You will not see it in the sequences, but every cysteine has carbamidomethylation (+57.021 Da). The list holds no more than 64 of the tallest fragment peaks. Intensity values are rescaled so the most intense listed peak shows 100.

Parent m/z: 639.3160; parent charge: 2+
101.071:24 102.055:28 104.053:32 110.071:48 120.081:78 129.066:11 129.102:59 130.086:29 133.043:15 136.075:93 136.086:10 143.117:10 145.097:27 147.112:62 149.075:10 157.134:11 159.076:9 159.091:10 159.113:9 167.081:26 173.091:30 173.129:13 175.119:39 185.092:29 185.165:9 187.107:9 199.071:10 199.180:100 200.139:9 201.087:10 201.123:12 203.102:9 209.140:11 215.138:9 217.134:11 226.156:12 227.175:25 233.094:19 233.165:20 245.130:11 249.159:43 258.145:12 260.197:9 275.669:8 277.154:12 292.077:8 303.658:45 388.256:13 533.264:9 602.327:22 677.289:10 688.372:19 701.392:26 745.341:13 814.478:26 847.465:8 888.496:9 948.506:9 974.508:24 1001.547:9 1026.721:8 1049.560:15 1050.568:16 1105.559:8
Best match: TAMCLVNELAR (fairly high)
Modifications: only the fixed ones; Chemical formula: C52H92N16O17S2; Explained intensity: 20%; Backbone bonds with an ion: 6 of 10; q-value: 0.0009
Marked peaks: 175.119 is y1, 104.053 is immonium M, 173.091 is b2, 102.055 is immonium E, 145.097 is a2, 701.392 is y6, 814.478 is y7, 974.508 is y8, 602.327 is y5, 133.043 is immonium C(cam), 1105.559 is y9

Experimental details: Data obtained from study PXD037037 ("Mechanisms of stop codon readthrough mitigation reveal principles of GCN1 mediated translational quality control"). The study covers Caenorhabditis elegans and Homo sapiens. Peptides were produced with trypsin as the protease. MS/MS on Q Exactive HF, fragmentation by HCD.